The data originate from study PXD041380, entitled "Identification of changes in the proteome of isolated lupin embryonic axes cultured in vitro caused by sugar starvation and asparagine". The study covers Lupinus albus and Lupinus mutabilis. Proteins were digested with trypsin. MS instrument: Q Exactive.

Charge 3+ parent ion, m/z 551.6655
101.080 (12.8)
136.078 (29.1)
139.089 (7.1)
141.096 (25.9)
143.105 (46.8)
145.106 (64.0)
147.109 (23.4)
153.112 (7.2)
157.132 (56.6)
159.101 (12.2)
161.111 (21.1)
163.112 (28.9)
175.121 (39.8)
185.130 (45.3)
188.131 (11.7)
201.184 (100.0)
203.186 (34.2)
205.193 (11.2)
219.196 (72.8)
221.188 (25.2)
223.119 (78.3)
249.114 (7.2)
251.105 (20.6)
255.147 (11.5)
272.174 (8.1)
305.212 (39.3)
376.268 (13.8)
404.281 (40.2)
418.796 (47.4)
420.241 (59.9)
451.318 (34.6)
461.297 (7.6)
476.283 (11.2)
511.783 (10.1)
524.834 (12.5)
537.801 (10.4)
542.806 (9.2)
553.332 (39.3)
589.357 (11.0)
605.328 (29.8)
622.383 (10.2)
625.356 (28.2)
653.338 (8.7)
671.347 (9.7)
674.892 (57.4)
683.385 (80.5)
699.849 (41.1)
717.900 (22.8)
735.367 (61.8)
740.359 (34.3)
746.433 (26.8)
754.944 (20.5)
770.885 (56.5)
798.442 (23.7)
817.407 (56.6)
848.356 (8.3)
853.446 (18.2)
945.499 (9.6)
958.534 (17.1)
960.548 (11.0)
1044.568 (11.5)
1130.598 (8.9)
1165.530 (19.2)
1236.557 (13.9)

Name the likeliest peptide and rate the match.
(+304.21)-VK(+304.21)PDEVTTR
Probability correct: 98%

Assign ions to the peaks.
175.121 → y1
476.283 → y4
605.328 → y5
817.407 → y7
625.356 → y8^2
404.281 → b1
418.796 → b2^2
524.834 → b4^2
589.357 → b5^2
305.212 → whole tag